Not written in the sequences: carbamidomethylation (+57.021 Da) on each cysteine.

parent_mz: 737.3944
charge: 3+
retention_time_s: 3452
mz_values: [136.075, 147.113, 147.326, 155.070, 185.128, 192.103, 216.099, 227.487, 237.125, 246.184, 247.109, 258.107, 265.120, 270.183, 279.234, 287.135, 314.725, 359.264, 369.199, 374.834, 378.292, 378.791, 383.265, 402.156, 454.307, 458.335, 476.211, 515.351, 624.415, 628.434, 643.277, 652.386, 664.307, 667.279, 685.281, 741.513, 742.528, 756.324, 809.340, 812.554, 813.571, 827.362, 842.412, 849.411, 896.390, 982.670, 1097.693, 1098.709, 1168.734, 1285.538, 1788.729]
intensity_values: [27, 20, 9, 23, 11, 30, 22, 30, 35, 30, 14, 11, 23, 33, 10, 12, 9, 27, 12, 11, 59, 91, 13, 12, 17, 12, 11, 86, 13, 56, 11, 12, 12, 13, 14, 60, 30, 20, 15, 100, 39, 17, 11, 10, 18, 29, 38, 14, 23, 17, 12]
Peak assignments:
y1 147.113
y2 246.184
y3 359.264
y4 458.335
y5 515.351
y6 628.434
y6++ 314.725
y7 741.513
y8 812.554
y10 982.670
y11 1097.693
y12 1168.734
b2 265.120
b6 685.281
b7 756.324
b8 827.362
b13 1285.538
b2-H2O 247.109
b6-H2O 667.279
b8-H2O 809.340
b9-H2O 896.390
a2 237.125
int LA 185.128
int SQ 216.099
int ADA 258.107
int IGV 270.183
int ASQ 287.135
int LIGV 383.265
immonium Y 136.075
Top candidate: YTSFADAASQADGLALIGVLVK - 0.99
Mods: none
Formula: C100H160N24O32
Monoisotopic mass: 2209.1630 Da
Mass error: -0.8 ppm
Explained intensity: 63%
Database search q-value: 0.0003
Protein: Carbonic anhydrase (LOC100847874, A0A0A0MP99)
Residues: 129-150
Protein's organism: Bos taurus
Neutral mass: 2209.161 Da

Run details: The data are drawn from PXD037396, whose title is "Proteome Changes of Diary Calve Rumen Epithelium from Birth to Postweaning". The sample material stems from Bos taurus. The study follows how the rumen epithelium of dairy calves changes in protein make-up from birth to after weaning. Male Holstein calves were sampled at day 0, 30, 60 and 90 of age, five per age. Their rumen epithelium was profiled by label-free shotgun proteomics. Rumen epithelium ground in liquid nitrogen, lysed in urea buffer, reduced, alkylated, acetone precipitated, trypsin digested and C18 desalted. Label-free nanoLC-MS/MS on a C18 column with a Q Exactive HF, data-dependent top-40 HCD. Sample details: strain: Holstein; material: rumen epithelium. Digestion protease: trypsin. Note that the data were acquired on Q Exactive HF with HCD fragmentation.